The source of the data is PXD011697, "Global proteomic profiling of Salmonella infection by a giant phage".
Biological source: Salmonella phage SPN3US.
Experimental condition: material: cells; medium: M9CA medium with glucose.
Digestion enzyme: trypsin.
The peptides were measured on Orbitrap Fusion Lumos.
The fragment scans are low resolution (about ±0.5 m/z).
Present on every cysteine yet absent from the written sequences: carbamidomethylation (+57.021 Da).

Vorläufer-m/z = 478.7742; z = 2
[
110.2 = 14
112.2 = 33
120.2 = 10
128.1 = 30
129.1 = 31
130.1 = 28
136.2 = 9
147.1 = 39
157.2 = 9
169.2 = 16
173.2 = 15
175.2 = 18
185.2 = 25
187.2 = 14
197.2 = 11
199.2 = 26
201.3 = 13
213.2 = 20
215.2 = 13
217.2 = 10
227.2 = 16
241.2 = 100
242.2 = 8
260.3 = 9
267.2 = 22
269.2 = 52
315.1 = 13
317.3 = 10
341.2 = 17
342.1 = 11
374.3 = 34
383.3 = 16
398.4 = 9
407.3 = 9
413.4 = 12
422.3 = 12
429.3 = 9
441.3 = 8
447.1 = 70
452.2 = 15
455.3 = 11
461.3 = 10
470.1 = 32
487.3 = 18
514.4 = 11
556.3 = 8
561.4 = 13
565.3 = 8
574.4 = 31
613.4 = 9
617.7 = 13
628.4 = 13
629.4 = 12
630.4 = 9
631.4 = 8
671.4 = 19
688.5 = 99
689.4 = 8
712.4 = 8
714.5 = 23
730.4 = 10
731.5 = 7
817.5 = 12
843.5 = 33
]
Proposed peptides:
* (+26)-LENSLGGIK: 85%
* none of these: 15%
Theoretical neutral mass: 955.5338 Da
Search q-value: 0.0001
Peaks accounted for: a1+ at 112.2 | y1-H2O+ at 129.1 | y1+ at 147.1 | a2+ at 241.2 | y2+ at 260.3 | b2+ at 269.2 | y3+ at 317.3 | y4+ at 374.3 | b3+ at 383.3 | b4-H2O+ at 452.2 | p-H2O++ at 470.1 | y5+ at 487.3 | b5-H2O+ at 565.3 | y6+ at 574.4 | y7-NH3+ at 671.4 | y7+ at 688.5 | y7+ isotope at 689.4 | y8+ at 817.5